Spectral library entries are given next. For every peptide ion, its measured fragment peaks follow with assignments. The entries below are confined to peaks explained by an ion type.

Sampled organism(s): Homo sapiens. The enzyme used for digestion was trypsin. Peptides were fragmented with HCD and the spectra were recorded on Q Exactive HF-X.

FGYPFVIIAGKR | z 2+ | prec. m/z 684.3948
[136.076:100.0] = imm(Y)
[120.081:99.1] = imm(F)
[175.119:38.4] = y(1)
[1000.633:28.2] = y(9)
[500.818:27.4] = y(9) 2+
[245.128:15.8] = PF internal
[657.438:15.6] = y(6)
[756.507:14.8] = y(7)
[157.133:12.2] = IA-CO internal
[217.133:11.3] = PF-CO internal
[344.195:10.0] = PFV internal
[903.565:9.7] = y(8)
[544.352:9.2] = y(5)
[185.127:7.9] = IA internal
Confidence: high